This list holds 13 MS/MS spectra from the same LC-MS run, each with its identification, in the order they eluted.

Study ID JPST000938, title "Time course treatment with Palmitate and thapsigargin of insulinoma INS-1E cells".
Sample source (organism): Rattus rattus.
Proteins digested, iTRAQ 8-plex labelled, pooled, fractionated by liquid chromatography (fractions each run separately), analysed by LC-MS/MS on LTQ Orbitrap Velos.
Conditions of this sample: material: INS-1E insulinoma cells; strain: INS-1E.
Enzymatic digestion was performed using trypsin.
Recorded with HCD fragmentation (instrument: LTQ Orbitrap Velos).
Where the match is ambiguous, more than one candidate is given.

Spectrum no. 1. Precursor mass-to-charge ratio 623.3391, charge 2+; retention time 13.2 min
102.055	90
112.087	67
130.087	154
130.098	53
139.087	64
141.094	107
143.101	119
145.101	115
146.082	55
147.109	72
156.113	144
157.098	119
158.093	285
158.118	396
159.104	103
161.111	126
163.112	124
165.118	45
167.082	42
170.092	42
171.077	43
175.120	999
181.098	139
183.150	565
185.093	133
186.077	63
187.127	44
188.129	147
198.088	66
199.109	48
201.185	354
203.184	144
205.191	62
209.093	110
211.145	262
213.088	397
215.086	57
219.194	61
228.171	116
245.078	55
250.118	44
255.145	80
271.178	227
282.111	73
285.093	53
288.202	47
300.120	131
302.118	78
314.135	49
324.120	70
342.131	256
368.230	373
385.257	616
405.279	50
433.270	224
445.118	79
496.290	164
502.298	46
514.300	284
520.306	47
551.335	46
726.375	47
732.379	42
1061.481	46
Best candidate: (itraq8)-QSPDEPLR (very high)
Precursor neutral mass: 1244.664 Da
Order not fixed by the main ion series: P3-D4
Ions assigned:
102.055	90	Imm-E
112.087	67	Imm-R-NH3
130.087	154	?
130.098	53	?
139.087	64	?
141.094	107	?
143.101	119	?
145.101	115	?
146.082	55	?
147.109	72	?
156.113	144	?
157.098	119	?
158.093	285	y1-NH3
158.118	396	?
159.104	103	?
161.111	126	?
163.112	124	?
165.118	45	?
167.082	42	?
170.092	42	?
171.077	43	?
175.120	999	y1
181.098	139	?
183.150	565	?
185.093	133	?
186.077	63	?
187.127	44	?
188.129	147	?
198.088	66	?
199.109	48	?
201.185	354	?
203.184	144	?
205.191	62	?
209.093	110	?
211.145	262	?
213.088	397	?
215.086	57	?
219.194	61	?
228.171	116	?
245.078	55	?
250.118	44	?
255.145	80	?
271.178	227	y2-NH3
282.111	73	int SPD-H2O
285.093	53	?
288.202	47	y2
300.120	131	int SPD
302.118	78	?
314.135	49	?
324.120	70	int PDE-H2O
342.131	256	int PDE
368.230	373	y3-NH3
385.257	616	y3
405.279	50	a1
433.270	224	b1
445.118	79	?
496.290	164	y4-H2O
502.298	46	b2-H2O
514.300	284	y4
520.306	47	b2
551.335	46	?
726.375	47	y6
732.379	42	b4
1061.481	46	?

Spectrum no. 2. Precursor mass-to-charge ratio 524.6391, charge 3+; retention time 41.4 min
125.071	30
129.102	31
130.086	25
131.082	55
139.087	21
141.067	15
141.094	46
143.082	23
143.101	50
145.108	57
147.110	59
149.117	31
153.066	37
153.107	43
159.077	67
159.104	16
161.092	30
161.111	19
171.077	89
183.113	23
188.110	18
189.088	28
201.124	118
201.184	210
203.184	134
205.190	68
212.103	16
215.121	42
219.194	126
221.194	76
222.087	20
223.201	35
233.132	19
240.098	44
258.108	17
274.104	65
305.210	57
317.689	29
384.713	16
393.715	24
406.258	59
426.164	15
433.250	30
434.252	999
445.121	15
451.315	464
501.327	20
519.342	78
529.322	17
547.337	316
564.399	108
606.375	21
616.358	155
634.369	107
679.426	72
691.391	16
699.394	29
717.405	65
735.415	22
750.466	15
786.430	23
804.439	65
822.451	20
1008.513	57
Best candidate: (itraq8)-EISTSADIK(itraq8) (very high)
Precursor neutral mass: 1570.895 Da
Order not fixed by the main ion series: none
Ions assigned:
125.071	30	?
129.102	31	?
130.086	25	?
131.082	55	int SA-CO
139.087	21	?
141.067	15	int SA-H2O
141.094	46	?
143.082	23	?
143.101	50	?
145.108	57	?
147.110	59	?
149.117	31	?
153.066	37	?
153.107	43	?
159.077	67	int SA
159.104	16	?
161.092	30	int ST-CO
161.111	19	?
171.077	89	int ST-H2O
183.113	23	int IS-H2O
188.110	18	?
189.088	28	int ST
201.124	118	int IS
201.184	210	?
203.184	134	?
205.190	68	?
212.103	16	?
215.121	42	?
219.194	126	?
221.194	76	?
222.087	20	?
223.201	35	?
233.132	19	?
240.098	44	?
258.108	17	?
274.104	65	int SAD
305.210	57	tag ion
317.689	29	?
384.713	16	?
393.715	24	?
406.258	59	a1
426.164	15	?
433.250	30	?
434.252	999	b1
445.121	15	?
451.315	464	y1
501.327	20	?
519.342	78	a2
529.322	17	b2-H2O
547.337	316	b2
564.399	108	y2
606.375	21	a3
616.358	155	b3-H2O
634.369	107	b3
679.426	72	y3
691.391	16	?
699.394	29	?
717.405	65	b4-H2O
735.415	22	b4
750.466	15	y4
786.430	23	?
804.439	65	b5-H2O
822.451	20	b5
1008.513	57	b7

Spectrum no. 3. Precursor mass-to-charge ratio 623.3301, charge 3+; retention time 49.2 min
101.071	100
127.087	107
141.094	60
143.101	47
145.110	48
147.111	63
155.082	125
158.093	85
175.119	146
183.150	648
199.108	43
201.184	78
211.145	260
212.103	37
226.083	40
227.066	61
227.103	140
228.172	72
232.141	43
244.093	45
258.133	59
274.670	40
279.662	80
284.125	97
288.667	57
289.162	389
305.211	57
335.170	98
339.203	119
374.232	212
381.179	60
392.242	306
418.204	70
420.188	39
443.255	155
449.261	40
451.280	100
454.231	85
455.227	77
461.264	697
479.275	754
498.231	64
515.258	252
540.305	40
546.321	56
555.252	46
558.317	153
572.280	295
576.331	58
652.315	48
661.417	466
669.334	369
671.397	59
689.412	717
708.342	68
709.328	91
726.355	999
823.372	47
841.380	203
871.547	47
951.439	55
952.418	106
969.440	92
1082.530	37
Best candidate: (itraq8)-SSPLPLQDGPGPEGGR (very high)
Precursor neutral mass: 1866.968 Da
Order not fixed by the main ion series: none
Ions assigned:
101.071	100	Imm-Q
127.087	107	int GP-CO
141.094	60	?
143.101	47	?
145.110	48	?
147.111	63	?
155.082	125	int GP
158.093	85	y1-NH3
175.119	146	y1
183.150	648	int PL-CO
199.108	43	int PE-CO
201.184	78	?
211.145	260	int PL
212.103	37	int GPG
226.083	40	?
227.066	61	?
227.103	140	int PE
228.172	72	?
232.141	43	y2
244.093	45	int QD
258.133	59	y5^2
274.670	40	?
279.662	80	?
284.125	97	int GPE
288.667	57	?
289.162	389	y3
305.211	57	tag ion
335.170	98	y7^2
339.203	119	int PLQ
374.232	212	?
381.179	60	int PGPE
392.242	306	b1
418.204	70	y4
420.188	39	?
443.255	155	?
449.261	40	?
451.280	100	a2
454.231	85	int PLQD
455.227	77	?
461.264	697	b2-H2O
479.275	754	b2
498.231	64	y5-NH3
515.258	252	y5
540.305	40	?
546.321	56	?
555.252	46	y6-NH3
558.317	153	b3-H2O
572.280	295	y6
576.331	58	b3
652.315	48	?
661.417	466	a4
669.334	369	y7
671.397	59	b4-H2O
689.412	717	b4
708.342	68	y8-H2O
709.328	91	y8-NH3
726.355	999	y8
823.372	47	y9-H2O
841.380	203	y9
871.547	47	?
951.439	55	?
952.418	106	y10-NH3
969.440	92	y10
1082.530	37	y11

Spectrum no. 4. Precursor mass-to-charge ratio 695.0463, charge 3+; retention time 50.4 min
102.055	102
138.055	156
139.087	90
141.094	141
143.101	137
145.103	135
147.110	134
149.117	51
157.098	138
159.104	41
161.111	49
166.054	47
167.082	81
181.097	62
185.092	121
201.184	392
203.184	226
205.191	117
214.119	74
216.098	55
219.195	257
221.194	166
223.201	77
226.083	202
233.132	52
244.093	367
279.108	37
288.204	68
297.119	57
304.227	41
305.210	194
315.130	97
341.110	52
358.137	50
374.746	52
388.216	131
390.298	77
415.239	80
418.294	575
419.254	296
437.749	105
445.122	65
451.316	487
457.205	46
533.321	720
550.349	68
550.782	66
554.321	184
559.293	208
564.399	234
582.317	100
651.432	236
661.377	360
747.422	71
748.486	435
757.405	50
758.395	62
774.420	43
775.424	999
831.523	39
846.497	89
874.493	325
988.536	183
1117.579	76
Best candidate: (itraq8)-LDQNVNEAM(ox)PSLK(itraq8) (very high)
Precursor neutral mass: 2082.117 Da
Order not fixed by the main ion series: A8-M9
Ions assigned:
102.055	102	Imm-E
138.055	156	?
139.087	90	?
141.094	141	?
143.101	137	?
145.103	135	?
147.110	134	?
149.117	51	?
157.098	138	int PS-CO
159.104	41	?
161.111	49	?
166.054	47	?
167.082	81	int PS-H2O
181.097	62	?
185.092	121	int PS
201.184	392	?
203.184	226	?
205.191	117	?
214.119	74	int NV
216.098	55	int DQ-CO
219.195	257	?
221.194	166	?
223.201	77	?
226.083	202	?
233.132	52	?
244.093	367	int DQ
279.108	37	?
288.204	68	?
297.119	57	int NEA-H2O
304.227	41	?
305.210	194	tag ion
315.130	97	int NEA
341.110	52	?
358.137	50	int DQN
374.746	52	y4^2
388.216	131	?
390.298	77	a1
415.239	80	?
418.294	575	b1
419.254	296	?
437.749	105	?
445.122	65	?
451.316	487	y1
457.205	46	int DQNV
533.321	720	b2
550.349	68	?
550.782	66	?
554.321	184	?
559.293	208	?
564.399	234	y2
582.317	100	?
651.432	236	y3
661.377	360	b3
747.422	71	a4
748.486	435	y4
757.405	50	b4-H2O
758.395	62	b4-NH3
774.420	43	?
775.424	999	b4
831.523	39	y5-CH4SO
846.497	89	a5
874.493	325	b5
988.536	183	b6
1117.579	76	b7

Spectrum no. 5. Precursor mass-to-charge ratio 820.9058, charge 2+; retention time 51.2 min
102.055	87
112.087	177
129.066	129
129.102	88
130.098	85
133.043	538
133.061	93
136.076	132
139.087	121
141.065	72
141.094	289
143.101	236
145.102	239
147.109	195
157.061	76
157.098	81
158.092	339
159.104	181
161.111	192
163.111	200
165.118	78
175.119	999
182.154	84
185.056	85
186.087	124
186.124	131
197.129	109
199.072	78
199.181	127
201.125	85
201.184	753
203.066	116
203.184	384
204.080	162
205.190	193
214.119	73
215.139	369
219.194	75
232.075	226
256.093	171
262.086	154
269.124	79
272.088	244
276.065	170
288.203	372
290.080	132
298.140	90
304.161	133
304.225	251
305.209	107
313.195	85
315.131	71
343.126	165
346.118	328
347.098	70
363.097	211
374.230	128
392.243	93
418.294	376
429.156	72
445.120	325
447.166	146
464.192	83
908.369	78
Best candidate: (itraq8)-LLSDC(cam)ANVC(cam)ER (very high)
Precursor neutral mass: 1639.797 Da
Order not fixed by the main ion series: L2-D4, C5-V8
Ions assigned:
102.055	87	Imm-E
112.087	177	Imm-R-NH3
129.066	129	?
129.102	88	?
130.098	85	?
133.043	538	Imm-C(cam)
133.061	93	?
136.076	132	?
139.087	121	?
141.065	72	?
141.094	289	?
143.101	236	?
145.102	239	?
147.109	195	?
157.061	76	?
157.098	81	?
158.092	339	y1-NH3
159.104	181	?
161.111	192	?
163.111	200	?
165.118	78	?
175.119	999	y1
182.154	84	?
185.056	85	?
186.087	124	?
186.124	131	?
197.129	109	?
199.072	78	?
199.181	127	?
201.125	85	?
201.184	753	?
203.066	116	?
203.184	384	?
204.080	162	?
205.190	193	?
214.119	73	?
215.139	369	?
219.194	75	?
232.075	226	?
256.093	171	?
262.086	154	?
269.124	79	?
272.088	244	?
276.065	170	?
288.203	372	?
290.080	132	?
298.140	90	?
304.161	133	y2
304.225	251	?
305.209	107	tag ion
313.195	85	?
315.131	71	?
343.126	165	?
346.118	328	?
347.098	70	?
363.097	211	?
374.230	128	?
392.243	93	?
418.294	376	b1
429.156	72	?
445.120	325	?
447.166	146	y3-NH3
464.192	83	y3
908.369	78	y7

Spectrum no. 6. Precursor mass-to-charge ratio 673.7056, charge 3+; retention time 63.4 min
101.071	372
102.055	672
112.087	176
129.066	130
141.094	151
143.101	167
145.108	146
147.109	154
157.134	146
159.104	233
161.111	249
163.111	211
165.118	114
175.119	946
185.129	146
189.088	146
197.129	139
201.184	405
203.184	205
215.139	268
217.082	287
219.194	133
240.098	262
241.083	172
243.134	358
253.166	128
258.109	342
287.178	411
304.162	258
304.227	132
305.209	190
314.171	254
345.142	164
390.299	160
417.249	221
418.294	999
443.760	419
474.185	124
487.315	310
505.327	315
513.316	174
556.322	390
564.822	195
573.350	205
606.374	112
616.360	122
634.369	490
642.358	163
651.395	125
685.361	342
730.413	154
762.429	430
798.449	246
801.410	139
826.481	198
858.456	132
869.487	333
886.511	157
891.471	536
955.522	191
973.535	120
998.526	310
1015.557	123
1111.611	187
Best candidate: (itraq8)-LSEQELEALELRER (very high)
Precursor neutral mass: 2018.095 Da
Order not fixed by the main ion series: A8-E10, L11-R12
Ions assigned:
101.071	372	Imm-Q
102.055	672	Imm-E
112.087	176	Imm-R-NH3
129.066	130	?
141.094	151	?
143.101	167	?
145.108	146	?
147.109	154	?
157.134	146	int AL-CO
159.104	233	?
161.111	249	?
163.111	211	?
165.118	114	?
175.119	946	y1
185.129	146	int AL
189.088	146	int SE-CO
197.129	139	?
201.184	405	?
203.184	205	?
215.139	268	int EL-CO
217.082	287	int SE
219.194	133	?
240.098	262	int EQ-H2O
241.083	172	?
243.134	358	int EL
253.166	128	?
258.109	342	int EQ
287.178	411	y4^2
304.162	258	y2
304.227	132	?
305.209	190	tag ion
314.171	254	int LEA
345.142	164	int SEQ
390.299	160	a1
417.249	221	?
418.294	999	b1
443.760	419	y7^2
474.185	124	int SEQE
487.315	310	b2-H2O
505.327	315	b2
513.316	174	?
556.322	390	y4-NH3
564.822	195	y9^2
573.350	205	y4
606.374	112	a3
616.360	122	b3-H2O
634.369	490	b3
642.358	163	?
651.395	125	?
685.361	342	y5-NH3
730.413	154	?
762.429	430	b4
798.449	246	y6-NH3
801.410	139	y13^2
826.481	198	?
858.456	132	?
869.487	333	y7-NH3
886.511	157	y7
891.471	536	b5
955.522	191	?
973.535	120	?
998.526	310	y8-NH3
1015.557	123	y8
1111.611	187	y9-NH3

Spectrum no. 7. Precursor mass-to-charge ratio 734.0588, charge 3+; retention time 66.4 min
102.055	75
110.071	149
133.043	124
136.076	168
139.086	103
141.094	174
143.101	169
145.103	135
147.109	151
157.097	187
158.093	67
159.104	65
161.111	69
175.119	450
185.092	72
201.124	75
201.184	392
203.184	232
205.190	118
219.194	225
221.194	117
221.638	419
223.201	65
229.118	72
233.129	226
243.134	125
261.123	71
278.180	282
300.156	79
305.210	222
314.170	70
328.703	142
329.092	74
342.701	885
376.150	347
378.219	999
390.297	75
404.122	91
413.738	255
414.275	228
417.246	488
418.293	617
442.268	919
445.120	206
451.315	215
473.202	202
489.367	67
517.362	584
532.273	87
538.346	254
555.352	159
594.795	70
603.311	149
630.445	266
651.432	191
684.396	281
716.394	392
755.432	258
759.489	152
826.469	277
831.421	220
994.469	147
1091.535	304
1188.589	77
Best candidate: (itraq8)-HLEAAVSPPYDIADLER (very high)
Precursor neutral mass: 2199.155 Da
Order not fixed by the main ion series: V6-S7, L15-E16
Ions assigned:
102.055	75	Imm-E
110.071	149	Imm-H
133.043	124	?
136.076	168	Imm-Y
139.086	103	?
141.094	174	?
143.101	169	?
145.103	135	?
147.109	151	?
157.097	187	int SP-CO
158.093	67	y1-NH3
159.104	65	?
161.111	69	?
175.119	450	y1
185.092	72	int SP
201.124	75	int DI-CO
201.184	392	?
203.184	232	?
205.190	118	?
219.194	225	?
221.194	117	?
221.638	419	b1^2
223.201	65	?
229.118	72	int DI
233.129	226	int PY-CO
243.134	125	int LE
261.123	71	int PY
278.180	282	b2^2
300.156	79	int DIA
305.210	222	tag ion
314.170	70	int LEA
328.703	142	?
329.092	74	?
342.701	885	b3^2
376.150	347	int PYD
378.219	999	b4^2
390.297	75	?
404.122	91	?
413.738	255	b5^2
414.275	228	a1
417.246	488	y3
418.293	617	?
442.268	919	b1
445.120	206	?
451.315	215	?
473.202	202	int PPYD
489.367	67	?
517.362	584	?
532.273	87	y4
538.346	254	?
555.352	159	b2
594.795	70	y10^2
603.311	149	y5
630.445	266	?
651.432	191	?
684.396	281	b3
716.394	392	y6
755.432	258	b4
759.489	152	?
826.469	277	b5
831.421	220	y7
994.469	147	y8
1091.535	304	y9
1188.589	77	y10

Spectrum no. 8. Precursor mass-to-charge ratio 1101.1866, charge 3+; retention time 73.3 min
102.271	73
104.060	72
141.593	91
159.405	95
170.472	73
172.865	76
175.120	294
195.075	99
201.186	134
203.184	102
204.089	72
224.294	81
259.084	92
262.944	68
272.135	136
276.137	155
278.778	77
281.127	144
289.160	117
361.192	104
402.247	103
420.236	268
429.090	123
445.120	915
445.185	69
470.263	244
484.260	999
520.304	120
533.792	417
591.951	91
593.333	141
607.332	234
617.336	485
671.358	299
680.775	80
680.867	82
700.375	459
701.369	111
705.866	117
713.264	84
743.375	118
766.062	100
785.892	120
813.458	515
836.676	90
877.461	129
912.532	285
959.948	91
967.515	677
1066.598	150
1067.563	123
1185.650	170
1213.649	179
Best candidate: (itraq8)-DRYVEVFQC(cam)SAEEM(ox)NFVLM(ox)GGTLNR (high)
Precursor neutral mass: 3300.538 Da
Order not fixed by the main ion series: R2-E5, C9-V17, L18-M19, G20-T22
Ions assigned:
102.271	73	?
104.060	72	?
141.593	91	?
159.405	95	?
170.472	73	?
172.865	76	?
175.120	294	y1
195.075	99	?
201.186	134	?
203.184	102	?
204.089	72	?
224.294	81	?
259.084	92	?
262.944	68	?
272.135	136	y2-NH3
276.137	155	int FQ
278.778	77	?
281.127	144	?
289.160	117	y2
361.192	104	b3-H2O^2
402.247	103	y3
420.236	268	b1
429.090	123	?
445.120	915	?
445.185	69	?
470.263	244	?
484.260	999	b5^2
520.304	120	?
533.792	417	b6^2
591.951	91	?
593.333	141	?
607.332	234	b7^2
617.336	485	y6
671.358	299	b8^2
680.775	80	?
680.867	82	?
700.375	459	y7-CH4SO
701.369	111	y7-CH4SO+i
705.866	117	?
713.264	84	?
743.375	118	?
766.062	100	?
785.892	120	b10-H2O^2
813.458	515	y8-CH4SO
836.676	90	?
877.461	129	y8
912.532	285	y9-CH4SO
959.948	91	?
967.515	677	b5
1066.598	150	b6
1067.563	123	?
1185.650	170	a7
1213.649	179	b7

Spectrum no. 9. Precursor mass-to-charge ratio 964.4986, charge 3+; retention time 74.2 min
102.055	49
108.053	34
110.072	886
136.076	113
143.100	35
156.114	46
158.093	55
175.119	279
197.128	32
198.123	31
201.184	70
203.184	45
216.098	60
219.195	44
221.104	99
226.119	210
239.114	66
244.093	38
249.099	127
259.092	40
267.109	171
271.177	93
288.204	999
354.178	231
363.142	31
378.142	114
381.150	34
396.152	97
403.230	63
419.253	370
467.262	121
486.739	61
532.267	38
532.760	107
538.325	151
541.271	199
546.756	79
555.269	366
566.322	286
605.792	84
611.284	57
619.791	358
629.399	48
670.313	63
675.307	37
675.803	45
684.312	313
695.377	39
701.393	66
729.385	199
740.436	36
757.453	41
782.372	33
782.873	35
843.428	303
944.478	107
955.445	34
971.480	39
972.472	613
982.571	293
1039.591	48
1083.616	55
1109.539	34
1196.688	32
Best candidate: (itraq8)-NFYNEHEEITNLTPQQLIDLR (very high)
Precursor neutral mass: 2890.474 Da
Order not fixed by the main ion series: I9-N11, P14-Q15
Ions assigned:
102.055	49	Imm-E
108.053	34	?
110.072	886	Imm-H
136.076	113	Imm-Y
143.100	35	?
156.114	46	?
158.093	55	y1-NH3
175.119	279	y1
197.128	32	?
198.123	31	int PQ-CO
201.184	70	?
203.184	45	?
216.098	60	int TN
219.195	44	?
221.104	99	?
226.119	210	int PQ
239.114	66	int EH-CO
244.093	38	int NE
249.099	127	int EH-H2O
259.092	40	int EE
267.109	171	int EH
271.177	93	y2-NH3
288.204	999	y2
354.178	231	int PQQ
363.142	31	int NEH-H2O
378.142	114	int EHE-H2O
381.150	34	int NEH
396.152	97	int EHE
403.230	63	y3
419.253	370	b1
467.262	121	int PQQL
486.739	61	?
532.267	38	?
532.760	107	?
538.325	151	a2
541.271	199	?
546.756	79	b6-NH3^2
555.269	366	b6^2
566.322	286	b2
605.792	84	?
611.284	57	b7-NH3^2
619.791	358	b7^2
629.399	48	y5
670.313	63	?
675.307	37	b8-H2O^2
675.803	45	b8-NH3^2
684.312	313	b8^2
695.377	39	int PQQLID
701.393	66	a3
729.385	199	b3
740.436	36	y6-NH3
757.453	41	y6
782.372	33	b10-H2O^2
782.873	35	b10-NH3^2
843.428	303	b4
944.478	107	a5
955.445	34	?
971.480	39	?
972.472	613	b5
982.571	293	y8
1039.591	48	?
1083.616	55	y9
1109.539	34	b6
1196.688	32	y10

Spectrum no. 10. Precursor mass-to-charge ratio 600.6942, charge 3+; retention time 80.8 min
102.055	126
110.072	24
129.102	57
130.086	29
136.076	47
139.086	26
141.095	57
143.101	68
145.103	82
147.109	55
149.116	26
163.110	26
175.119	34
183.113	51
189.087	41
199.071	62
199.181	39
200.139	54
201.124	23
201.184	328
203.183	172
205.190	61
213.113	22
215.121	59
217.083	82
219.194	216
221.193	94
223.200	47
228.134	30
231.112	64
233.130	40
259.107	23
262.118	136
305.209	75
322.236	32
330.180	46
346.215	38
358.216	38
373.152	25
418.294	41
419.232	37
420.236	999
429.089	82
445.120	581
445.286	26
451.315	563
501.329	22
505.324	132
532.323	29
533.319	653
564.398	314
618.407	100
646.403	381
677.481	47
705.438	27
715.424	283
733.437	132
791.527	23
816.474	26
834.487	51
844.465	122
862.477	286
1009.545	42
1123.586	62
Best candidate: (itraq8)-DLLSEFNLLK(itraq8) (very high)
Precursor neutral mass: 1799.061 Da
Order not fixed by the main ion series: none
Ions assigned:
102.055	126	Imm-E
110.072	24	?
129.102	57	?
130.086	29	?
136.076	47	?
139.086	26	?
141.095	57	?
143.101	68	?
145.103	82	?
147.109	55	?
149.116	26	?
163.110	26	?
175.119	34	?
183.113	51	int LS-H2O
189.087	41	int SE-CO
199.071	62	int SE-H2O
199.181	39	?
200.139	54	int NL-CO
201.124	23	int LS
201.184	328	?
203.183	172	?
205.190	61	?
213.113	22	?
215.121	59	?
217.083	82	int SE
219.194	216	?
221.193	94	?
223.200	47	?
228.134	30	int NL
231.112	64	?
233.130	40	?
259.107	23	?
262.118	136	int FN
305.209	75	tag ion
322.236	32	?
330.180	46	?
346.215	38	?
358.216	38	?
373.152	25	?
418.294	41	?
419.232	37	?
420.236	999	b1
429.089	82	?
445.120	581	?
445.286	26	?
451.315	563	y1
501.329	22	?
505.324	132	a2
532.323	29	?
533.319	653	b2
564.398	314	y2
618.407	100	a3
646.403	381	b3
677.481	47	y3
705.438	27	a4
715.424	283	b4-H2O
733.437	132	b4
791.527	23	y4
816.474	26	?
834.487	51	a5
844.465	122	b5-H2O
862.477	286	b5
1009.545	42	b6
1123.586	62	b7

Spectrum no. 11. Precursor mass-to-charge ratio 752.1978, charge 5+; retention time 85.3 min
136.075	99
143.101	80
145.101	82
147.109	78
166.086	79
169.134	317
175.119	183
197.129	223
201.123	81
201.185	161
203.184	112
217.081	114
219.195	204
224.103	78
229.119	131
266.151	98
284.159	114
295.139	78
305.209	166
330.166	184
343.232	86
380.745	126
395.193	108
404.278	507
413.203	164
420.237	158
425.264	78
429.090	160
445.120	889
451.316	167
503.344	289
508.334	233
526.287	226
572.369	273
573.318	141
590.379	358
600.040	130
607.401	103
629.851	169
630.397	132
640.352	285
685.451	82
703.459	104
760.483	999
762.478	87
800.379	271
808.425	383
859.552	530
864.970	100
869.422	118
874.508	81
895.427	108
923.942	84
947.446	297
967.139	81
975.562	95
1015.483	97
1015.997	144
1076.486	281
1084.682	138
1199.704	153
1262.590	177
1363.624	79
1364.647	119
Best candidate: (itraq8)-VVSIGVPVSELLDDPSGPAGSLTSVEFC(cam)GGTHLR (high)
Precursor neutral mass: 3755.953 Da
Order not fixed by the main ion series: P7-D14, P15-L22, S24-V25, G29-T31, H32-L33
Ions assigned:
136.075	99	?
143.101	80	?
145.101	82	?
147.109	78	?
166.086	79	?
169.134	317	int VP-CO
175.119	183	y1
197.129	223	int VP
201.123	81	int SI
201.185	161	?
203.184	112	?
217.081	114	int SE
219.195	204	?
224.103	78	?
229.119	131	int LD
266.151	98	int PVS-H2O
284.159	114	int PVS
295.139	78	?
305.209	166	tag ion
330.166	184	int SEL
343.232	86	?
380.745	126	?
395.193	108	?
404.278	507	b1
413.203	164	int PVSE
420.237	158	?
425.264	78	y3
429.090	160	?
445.120	889	?
451.316	167	?
503.344	289	b2
508.334	233	?
526.287	226	int PVSEL
572.369	273	b3-H2O
573.318	141	?
590.379	358	b3
600.040	130	?
607.401	103	?
629.851	169	?
630.397	132	?
640.352	285	y6
685.451	82	b4-H2O
703.459	104	b4
760.483	999	b5
762.478	87	?
800.379	271	y7
808.425	383	?
859.552	530	b6
864.970	100	?
869.422	118	?
874.508	81	?
895.427	108	?
923.942	84	?
947.446	297	y8
967.139	81	?
975.562	95	?
1015.483	97	y20^2
1015.997	144	y20^2+i
1076.486	281	y9
1084.682	138	?
1199.704	153	?
1262.590	177	y11
1363.624	79	y12
1364.647	119	y12+i

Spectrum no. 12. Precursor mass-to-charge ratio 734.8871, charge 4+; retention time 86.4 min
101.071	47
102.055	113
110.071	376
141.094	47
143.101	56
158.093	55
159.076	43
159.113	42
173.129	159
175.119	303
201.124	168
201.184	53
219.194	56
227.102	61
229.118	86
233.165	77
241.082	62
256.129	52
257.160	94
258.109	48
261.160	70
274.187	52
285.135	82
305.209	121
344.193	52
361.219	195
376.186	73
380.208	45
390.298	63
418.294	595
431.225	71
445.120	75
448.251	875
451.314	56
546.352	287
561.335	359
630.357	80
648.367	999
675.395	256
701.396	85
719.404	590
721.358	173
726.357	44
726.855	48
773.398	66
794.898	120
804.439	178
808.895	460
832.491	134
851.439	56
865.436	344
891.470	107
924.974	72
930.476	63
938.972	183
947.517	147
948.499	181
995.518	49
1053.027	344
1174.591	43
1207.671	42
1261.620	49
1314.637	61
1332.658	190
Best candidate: (itraq8)-IQEESGPESAHFLFLDLASLSSVR (very high)
Precursor neutral mass: 2935.519 Da
Order not fixed by the main ion series: P7-E8, H11-F12
Ions assigned:
101.071	47	Imm-Q
102.055	113	Imm-E
110.071	376	Imm-H
141.094	47	?
143.101	56	?
158.093	55	y1-NH3
159.076	43	int SA
159.113	42	?
173.129	159	int SL-CO
175.119	303	y1
201.124	168	int SL
201.184	53	?
219.194	56	?
227.102	61	int PE
229.118	86	int LD
233.165	77	int FL-CO
241.082	62	?
256.129	52	?
257.160	94	y2-NH3
258.109	48	int QE
261.160	70	int FL
274.187	52	y2
285.135	82	int HF
305.209	121	tag ion
344.193	52	y3-NH3
361.219	195	y3
376.186	73	int FLD
380.208	45	?
390.298	63	a1
418.294	595	b1
431.225	71	y4-NH3
445.120	75	?
448.251	875	y4
451.314	56	?
546.352	287	b2
561.335	359	y5
630.357	80	y6-H2O
648.367	999	y6
675.395	256	b3
701.396	85	y7-H2O
719.404	590	y7
721.358	173	?
726.357	44	b11-H2O^2
726.855	48	b11-NH3^2
773.398	66	?
794.898	120	?
804.439	178	b4
808.895	460	b12^2
832.491	134	y8
851.439	56	?
865.436	344	b13^2
891.470	107	b5
924.974	72	?
930.476	63	b6-H2O
938.972	183	b14^2
947.517	147	y9
948.499	181	b6
995.518	49	b15^2
1053.027	344	b16^2
1174.591	43	b8
1207.671	42	y11
1261.620	49	b9
1314.637	61	b10-H2O
1332.658	190	b10

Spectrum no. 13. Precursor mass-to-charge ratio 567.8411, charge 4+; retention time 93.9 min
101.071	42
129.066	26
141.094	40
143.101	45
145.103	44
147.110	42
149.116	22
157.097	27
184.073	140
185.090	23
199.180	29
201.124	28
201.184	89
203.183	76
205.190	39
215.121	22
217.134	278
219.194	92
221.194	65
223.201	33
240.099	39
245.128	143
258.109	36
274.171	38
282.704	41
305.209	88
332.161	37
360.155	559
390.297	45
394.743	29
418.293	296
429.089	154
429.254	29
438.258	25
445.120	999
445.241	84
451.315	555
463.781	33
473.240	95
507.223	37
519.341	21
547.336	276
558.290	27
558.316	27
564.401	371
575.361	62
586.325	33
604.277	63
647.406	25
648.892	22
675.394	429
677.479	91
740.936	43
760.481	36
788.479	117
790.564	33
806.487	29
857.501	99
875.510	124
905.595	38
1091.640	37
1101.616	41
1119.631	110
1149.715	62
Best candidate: (itraq8)-IEQLSPFPFDLLLK(itraq8) (very high)
Precursor neutral mass: 2267.335 Da
Order not fixed by the main ion series: P8-F9
Ions assigned:
101.071	42	Imm-Q
129.066	26	?
141.094	40	?
143.101	45	?
145.103	44	?
147.110	42	?
149.116	22	?
157.097	27	int SP-CO
184.073	140	?
185.090	23	int SP
199.180	29	?
201.124	28	int LS
201.184	89	?
203.183	76	?
205.190	39	?
215.121	22	?
217.134	278	int PF-CO
219.194	92	?
221.194	65	?
223.201	33	?
240.099	39	int EQ-H2O
245.128	143	int PF
258.109	36	int EQ
274.171	38	?
282.704	41	y2^2
305.209	88	tag ion
332.161	37	int SPF
360.155	559	int PFD
390.297	45	a1
394.743	29	?
418.293	296	b1
429.089	154	?
429.254	29	?
438.258	25	?
445.120	999	?
445.241	84	int LSPF
451.315	555	y1
463.781	33	?
473.240	95	int PFDL
507.223	37	int FPFD
519.341	21	a2
547.336	276	b2
558.290	27	?
558.316	27	?
564.401	371	y2
575.361	62	y7^2
586.325	33	int PFDLL
604.277	63	int PFPFD
647.406	25	a3
648.892	22	y8^2
675.394	429	b3
677.479	91	y3
740.936	43	y10^2
760.481	36	a4
788.479	117	b4
790.564	33	y4
806.487	29	?
857.501	99	b5-H2O
875.510	124	b5
905.595	38	y5
1091.640	37	a7
1101.616	41	b7-H2O
1119.631	110	b7
1149.715	62	y7